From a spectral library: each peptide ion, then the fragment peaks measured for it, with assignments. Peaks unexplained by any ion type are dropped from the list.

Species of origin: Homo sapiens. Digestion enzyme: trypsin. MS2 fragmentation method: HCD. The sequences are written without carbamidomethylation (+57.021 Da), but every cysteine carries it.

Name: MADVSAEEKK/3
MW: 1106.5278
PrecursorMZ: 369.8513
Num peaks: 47
129.1029 29 y1-H2O
129.5945 2 y2-NH3 2+
130.0867 6 y1-NH3
131.0821 4 internal SA-CO
141.0664 11 internal SA-H2O
147.1135 10 y1
159.0772 15 internal SA
159.1132 3 internal VS-CO
169.0979 3 internal VS-H2O
175.0907 28 a2
187.0724 16 internal AD
187.1085 54 internal VS
193.6246 4 y3-H2O 2+
201.0877 3 internal AE
203.0857 10 b2
215.1035 12 internal DV
257.1978 3 y2-H2O
258.1461 12 y4-H2O 2+
259.0933 4 internal EE
270.1089 3 internal SAE-H2O
275.2089 23 y2
284.1245 3 internal DVS-H2O
286.1410 6 internal ADV
288.1203 5 internal SAE
302.1360 3 internal DVS
302.6698 3 y5 2+
318.1127 10 b3
330.1319 3 internal AEE
346.1868 9 y6 2+
373.1731 3 internal ADVS
386.2419 10 y3-H2O
386.7156 2 y7-H2O 2+
387.1898 3 internal EEK
395.7208 18 y7 2+
404.2521 11 y3
417.1625 9 internal SAEE
453.2334 11 y8 2+
479.7490 3 y9-H2O 2+
488.7531 15 y9 2+
515.2849 10 y4-H2O
533.2953 18 y4
604.3326 29 y5
673.3561 5 y6-H2O
691.3647 100 y6
772.4256 2 y7-H2O
790.4332 21 y7
905.4591 7 y8
Certainty: 0.99

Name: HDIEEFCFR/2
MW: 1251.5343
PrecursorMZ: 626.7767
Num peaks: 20
102.0555 2 immonium E
110.0717 100 immonium H
120.0810 2 immonium F
175.1191 9 y1
225.0985 2 a2
235.0827 4 b2-H2O
253.0932 60 b2
348.1663 11 b3-H2O
366.1769 8 b3
482.2193 4 y3
495.2191 7 b4
617.7684 11 parent-H2O 2+
624.2625 5 b5
629.2870 11 y4
758.3297 19 y5
869.3600 2 y6-H2O
887.3727 31 y6
931.3623 2 b7
1000.4567 59 y7
1115.4830 68 y8
Certainty: 0.99